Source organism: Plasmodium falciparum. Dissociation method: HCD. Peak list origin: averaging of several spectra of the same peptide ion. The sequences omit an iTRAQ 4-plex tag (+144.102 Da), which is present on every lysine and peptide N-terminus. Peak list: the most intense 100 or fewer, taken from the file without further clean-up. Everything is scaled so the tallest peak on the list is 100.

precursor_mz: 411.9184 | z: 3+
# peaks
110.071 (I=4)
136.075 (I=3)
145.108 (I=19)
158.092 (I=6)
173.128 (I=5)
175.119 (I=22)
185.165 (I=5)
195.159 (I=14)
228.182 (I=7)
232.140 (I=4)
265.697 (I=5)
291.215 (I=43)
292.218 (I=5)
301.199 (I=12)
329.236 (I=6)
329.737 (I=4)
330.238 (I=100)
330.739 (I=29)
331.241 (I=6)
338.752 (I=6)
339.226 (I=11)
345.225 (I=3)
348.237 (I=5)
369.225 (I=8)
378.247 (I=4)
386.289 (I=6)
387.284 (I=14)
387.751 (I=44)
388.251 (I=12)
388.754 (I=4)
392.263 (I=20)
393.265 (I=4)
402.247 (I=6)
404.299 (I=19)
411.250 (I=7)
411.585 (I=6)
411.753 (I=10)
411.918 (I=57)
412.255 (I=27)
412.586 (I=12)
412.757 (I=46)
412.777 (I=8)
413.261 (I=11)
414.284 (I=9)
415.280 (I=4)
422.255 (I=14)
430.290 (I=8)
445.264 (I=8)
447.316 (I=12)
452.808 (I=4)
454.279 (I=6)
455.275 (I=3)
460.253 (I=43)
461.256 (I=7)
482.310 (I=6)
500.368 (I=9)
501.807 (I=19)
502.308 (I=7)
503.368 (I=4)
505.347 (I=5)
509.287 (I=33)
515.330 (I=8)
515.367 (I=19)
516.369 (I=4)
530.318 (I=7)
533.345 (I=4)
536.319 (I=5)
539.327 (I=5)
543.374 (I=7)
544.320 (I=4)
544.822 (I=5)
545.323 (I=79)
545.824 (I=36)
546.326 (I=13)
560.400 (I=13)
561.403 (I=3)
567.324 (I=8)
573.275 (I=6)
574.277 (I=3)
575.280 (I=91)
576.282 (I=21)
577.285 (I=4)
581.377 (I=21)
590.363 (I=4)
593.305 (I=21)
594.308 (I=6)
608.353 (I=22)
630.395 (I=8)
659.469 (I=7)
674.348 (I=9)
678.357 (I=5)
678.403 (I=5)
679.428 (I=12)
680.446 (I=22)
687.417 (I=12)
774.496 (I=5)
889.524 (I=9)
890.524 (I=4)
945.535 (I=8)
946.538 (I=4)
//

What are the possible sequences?
SLDDVIKR
Chance of being right: 99%

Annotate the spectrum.
intact tag = 145.11; y1-NH3 = 158.09; y1 = 175.12; b1 = 232.14; y4^2 = 330.24; y4^2 iso1 = 330.74; y4^2 iso2 = 331.24; b2 = 345.23; y5^2 = 387.75; y5^2 iso1 = 388.25; y5^2 iso2 = 388.75; parent^3 = 411.92; parent^3 iso1 = 412.26; parent^3 iso2 = 412.59; y2-NH3 = 430.29; y6^2 = 445.26; y2 = 447.32; b3 = 460.25; b3 iso1 = 461.26; y7^2 = 501.81; y7^2 iso1 = 502.31; b7^2 = 530.32; y3-NH3 = 543.37; y3 = 560.40; y3 iso1 = 561.40; b4 = 575.28; b4 iso1 = 576.28; b4 iso2 = 577.29; y4 = 659.47; b5 = 674.35; y5 = 774.50; y6 = 889.52; y6 iso1 = 890.52

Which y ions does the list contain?
y1, y2, y3, y4, y5, y6 and y7.

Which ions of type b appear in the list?
b1, b2, b3, b4, b5 and b7.

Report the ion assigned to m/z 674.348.
The identity of the m/z 674.348 peak is b5: the first 5 residues (SLDDV), charge 1+.